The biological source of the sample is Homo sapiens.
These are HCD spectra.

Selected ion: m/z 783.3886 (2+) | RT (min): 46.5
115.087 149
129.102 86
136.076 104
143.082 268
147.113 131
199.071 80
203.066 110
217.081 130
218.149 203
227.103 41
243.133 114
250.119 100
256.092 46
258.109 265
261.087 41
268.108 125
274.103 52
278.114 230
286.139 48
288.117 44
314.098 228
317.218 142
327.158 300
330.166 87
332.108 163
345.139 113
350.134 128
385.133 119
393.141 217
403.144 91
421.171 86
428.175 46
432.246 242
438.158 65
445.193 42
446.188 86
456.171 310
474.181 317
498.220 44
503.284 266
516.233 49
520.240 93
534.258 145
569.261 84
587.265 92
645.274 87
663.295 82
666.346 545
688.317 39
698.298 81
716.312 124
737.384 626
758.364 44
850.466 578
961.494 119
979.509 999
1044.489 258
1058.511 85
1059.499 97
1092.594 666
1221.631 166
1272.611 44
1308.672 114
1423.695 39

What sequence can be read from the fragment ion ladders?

Neutral mass 1564.763 Da (precursor m/z 783.3886, 2+).

Reading from the C-terminal end, the y series starts at water plus a proton (19.018):
y1 147.113: +128.095 = K
y2 218.149: +71.036 = A
y3 317.218: +99.069 = V
y4 432.246: +115.028 = D
y5 503.284: +71.038 = A
y6 666.346: +163.062 = Y
y7 737.384: +71.038 = A
y8 850.466: +113.082 = L/I
y9 979.509: +129.043 = E
y10 1092.594: +113.085 = L/I
y11 1221.631: +129.037 = E
y12 1308.672: +87.041 = S
y13 1423.695: +115.023 = D
From the end of the y ladder to the whole peptide (MH+): 142.07 = possibly A + A

b-ion series, N-terminus onward, starting at 1.007 (a proton):
b2 143.082: +142.075 = possibly A + A
b3 258.109: +115.027 = D
b4 345.139: +87.030 = S
b5 474.181: +129.042 = E
b6 587.265: +113.084 = L/I
b7 716.312: +129.047 = E

These singly charged ions give only part of the sequence: <gap 142.075>DSELELAYADVAK. I and L are not distinguished.

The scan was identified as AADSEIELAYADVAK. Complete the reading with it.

AA accounts for the 142.075 gap (calc. 142.074).
Peptide mass: 1564.762 Da (calculated).

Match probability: 99%
What each peak is: 115.087 -> a_2, 129.102 -> y_1-H2O, 136.076 -> imm(Y), 143.082 -> b_2, 147.113 -> y_1, 199.071 -> internal-SE-H2O, 203.066 -> internal-DS, 217.081 -> internal-SE, 218.149 -> y_2, 243.133 -> internal-EI, 256.092 -> internal-ADS-H2O, 258.109 -> b_3, 274.103 -> internal-ADS, 286.139 -> internal-ADV, 314.098 -> internal-DSE-H2O, 317.218 -> y_3, 330.166 -> internal-SEI, 332.108 -> internal-DSE, 345.139 -> b_4, 350.134 -> internal-YAD, 403.144 -> internal-ADSE, 421.171 -> internal-AYAD, 432.246 -> y_4, 445.193 -> internal-DSEI, 446.188 -> a_5, 456.171 -> b_5-H2O, 474.181 -> b_5, 503.284 -> y_5, 569.261 -> b_6-H2O, 587.265 -> b_6, 666.346 -> y_6, 688.317 -> a_7, 698.298 -> b_7-H2O, 716.312 -> b_7, 737.384 -> y_7, 850.466 -> y_8, 961.494 -> y_9-H2O, 979.509 -> y_9, 1092.594 -> y_10, 1221.631 -> y_11, 1308.672 -> y_12, 1423.695 -> y_13